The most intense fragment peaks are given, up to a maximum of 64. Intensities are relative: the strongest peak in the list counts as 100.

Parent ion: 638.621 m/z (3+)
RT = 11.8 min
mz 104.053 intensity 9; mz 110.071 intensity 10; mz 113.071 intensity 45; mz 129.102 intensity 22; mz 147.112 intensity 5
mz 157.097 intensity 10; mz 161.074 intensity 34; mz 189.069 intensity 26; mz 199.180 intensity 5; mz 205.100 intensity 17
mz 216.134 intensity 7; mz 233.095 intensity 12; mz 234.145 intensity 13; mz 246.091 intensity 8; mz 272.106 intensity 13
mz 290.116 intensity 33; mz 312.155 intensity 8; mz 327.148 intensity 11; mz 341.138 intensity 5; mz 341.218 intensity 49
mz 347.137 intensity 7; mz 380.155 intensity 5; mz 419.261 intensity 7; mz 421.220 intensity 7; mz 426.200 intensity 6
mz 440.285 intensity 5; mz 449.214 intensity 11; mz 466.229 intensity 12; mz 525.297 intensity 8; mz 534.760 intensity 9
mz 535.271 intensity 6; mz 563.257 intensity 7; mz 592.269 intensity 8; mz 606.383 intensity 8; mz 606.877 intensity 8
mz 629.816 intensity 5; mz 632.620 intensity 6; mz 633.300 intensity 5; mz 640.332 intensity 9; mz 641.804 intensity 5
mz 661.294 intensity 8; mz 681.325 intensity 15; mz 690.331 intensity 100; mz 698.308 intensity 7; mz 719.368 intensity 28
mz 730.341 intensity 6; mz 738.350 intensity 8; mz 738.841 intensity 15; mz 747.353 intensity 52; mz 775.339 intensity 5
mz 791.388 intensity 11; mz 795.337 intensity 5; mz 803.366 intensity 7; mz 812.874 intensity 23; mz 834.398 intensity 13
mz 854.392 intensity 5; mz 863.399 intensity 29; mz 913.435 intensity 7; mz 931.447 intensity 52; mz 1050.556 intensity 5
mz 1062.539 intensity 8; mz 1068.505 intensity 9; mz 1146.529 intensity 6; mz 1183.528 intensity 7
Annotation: 147.112 is y1 +K, 234.145 is y2 +S, 419.261 is y4 +GK, 719.368 is y8, 834.398 is y9 +N[Deamidated], 931.447 is y10 +P, 466.229 is y10^2+, 1068.505 is y11 +H, 534.760 is y11^2+, 1183.528 is y12 +D, 592.269 is y12^2+, 641.804 is y13^2+ +V, 690.331 is y14^2+ +P, 747.353 is y15^2+ +N, 812.874 is y16^2+ +M, 863.399 is y17^2+ +T, 189.069 is b2 +GM, 290.116 is b3 +T, 129.102 is y1-18, 216.134 is y2-18, 913.435 is y10-18, 681.325 is y14-18^2+, 738.350 is y15-18^2+, 738.841 is y15-17^2+, 854.392 is y17-18^2+, 272.106 is b3-18, 161.074 is a2, 632.620 is precursor-18^3+, 205.100 is MT-28 internal, 233.095 is MT internal, 246.091 is MN internal, 312.155 is PVD internal, 347.137 is TMN internal, 426.200 is NPVD internal, 449.214 is PVDH internal, 661.294 is PVDHPN[Deamidated] internal, 104.053 is Imm-M, 110.071 is Imm-H
Best candidate: GMTMNPVDHPN[Deamidated]GGGEGKSK 0.99
Elemental formula: C77H124N24O29S2 | Bond coverage: 13 of 18 | Source protein: Large ribosomal subunit protein uL2 (rplB, B2UMT7) | Observed mass: 1912.841 Da | Order taken from the database: G1-M2, G12-E15, G16-K17

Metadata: Material from Akkermansia muciniphila ATCC BAA-835 was analysed. Experimental condition: strain: MucT (ATCC BAA-835); material: cells; medium: basal medium; treatment: vehicle control; time: 21 h. Proteins were subjected to digestion with trypsin. Peptides were fragmented with HCD and the spectra were recorded on Orbitrap Exploris 480.